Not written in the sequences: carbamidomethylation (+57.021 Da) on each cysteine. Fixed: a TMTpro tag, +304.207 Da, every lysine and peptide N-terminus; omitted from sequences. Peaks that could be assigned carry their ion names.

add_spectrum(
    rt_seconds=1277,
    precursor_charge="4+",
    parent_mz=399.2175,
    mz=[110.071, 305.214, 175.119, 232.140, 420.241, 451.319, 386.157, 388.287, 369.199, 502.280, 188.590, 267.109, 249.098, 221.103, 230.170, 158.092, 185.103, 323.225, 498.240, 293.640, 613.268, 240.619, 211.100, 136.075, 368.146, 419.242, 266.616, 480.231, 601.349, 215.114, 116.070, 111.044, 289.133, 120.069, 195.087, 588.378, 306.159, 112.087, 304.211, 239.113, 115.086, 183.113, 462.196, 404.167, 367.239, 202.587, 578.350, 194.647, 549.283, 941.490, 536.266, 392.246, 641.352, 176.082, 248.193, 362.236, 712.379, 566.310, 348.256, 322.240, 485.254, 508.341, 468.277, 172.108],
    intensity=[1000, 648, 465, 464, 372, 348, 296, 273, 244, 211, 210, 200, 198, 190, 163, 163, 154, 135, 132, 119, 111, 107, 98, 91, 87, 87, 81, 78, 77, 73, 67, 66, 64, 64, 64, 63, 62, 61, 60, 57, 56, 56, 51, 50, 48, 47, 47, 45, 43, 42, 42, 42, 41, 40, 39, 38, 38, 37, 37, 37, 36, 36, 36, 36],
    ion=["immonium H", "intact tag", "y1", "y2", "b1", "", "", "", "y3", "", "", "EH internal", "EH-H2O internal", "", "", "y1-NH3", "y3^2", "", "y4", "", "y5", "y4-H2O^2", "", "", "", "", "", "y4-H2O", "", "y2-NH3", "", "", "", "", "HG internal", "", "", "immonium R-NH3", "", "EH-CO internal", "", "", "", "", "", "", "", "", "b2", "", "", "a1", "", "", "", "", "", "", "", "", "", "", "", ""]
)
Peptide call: DEKDEHGR, secure
Mods: only the fixed ones
Formula: C54[13C]14H110N16[15N]4O23
Calculated monoisotopic mass: 1592.8404 Da
Mass error: +0.3 ppm
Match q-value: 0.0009
Species: Mus musculus
Measured neutral mass: 1592.841 Da

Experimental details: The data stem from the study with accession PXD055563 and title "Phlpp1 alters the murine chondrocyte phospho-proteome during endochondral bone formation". Sample from Mus musculus. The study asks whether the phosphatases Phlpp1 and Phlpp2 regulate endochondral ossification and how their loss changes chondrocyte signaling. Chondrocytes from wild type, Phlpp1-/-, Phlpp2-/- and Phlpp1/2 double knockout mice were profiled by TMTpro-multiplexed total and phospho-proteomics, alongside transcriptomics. Protease: trypsin. Instrument | Orbitrap Fusion Lumos.